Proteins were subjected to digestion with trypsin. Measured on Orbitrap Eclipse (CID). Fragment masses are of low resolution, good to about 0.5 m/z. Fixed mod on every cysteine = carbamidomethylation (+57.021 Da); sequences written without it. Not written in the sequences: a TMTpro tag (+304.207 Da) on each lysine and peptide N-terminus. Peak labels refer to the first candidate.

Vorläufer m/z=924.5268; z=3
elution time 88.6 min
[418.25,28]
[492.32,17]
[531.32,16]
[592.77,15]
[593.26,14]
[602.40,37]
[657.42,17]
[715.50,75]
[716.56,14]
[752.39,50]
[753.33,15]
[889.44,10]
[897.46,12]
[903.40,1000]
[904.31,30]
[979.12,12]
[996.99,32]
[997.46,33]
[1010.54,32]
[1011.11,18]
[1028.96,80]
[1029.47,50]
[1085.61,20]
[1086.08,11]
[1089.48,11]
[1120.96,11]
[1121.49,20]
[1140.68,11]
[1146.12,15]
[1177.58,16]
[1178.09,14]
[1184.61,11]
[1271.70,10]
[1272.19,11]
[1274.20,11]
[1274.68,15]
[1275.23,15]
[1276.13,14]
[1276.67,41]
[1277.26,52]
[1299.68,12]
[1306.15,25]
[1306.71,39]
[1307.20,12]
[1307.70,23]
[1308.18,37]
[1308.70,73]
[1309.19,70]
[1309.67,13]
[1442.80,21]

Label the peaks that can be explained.
m/z 752.39: y6
m/z 1442.80: y9 +EEK
m/z 1028.96: y15^2+
m/z 418.25: b1 +L
m/z 602.40: b3 +LA
m/z 715.50: b4 +I
m/z 1010.54: b13^2+
m/z 716.56: b4 iso1
m/z 753.33: y6 iso1

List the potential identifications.
  LLAIPGM[Oxidation]SLIEEKPYPGYR	90%
  ILAIPGM[Oxidation]SLIEEKPYPGYR	5%

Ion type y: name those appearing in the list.
y6, y9 and y15.

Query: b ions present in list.
b1, b3, b4 and b13.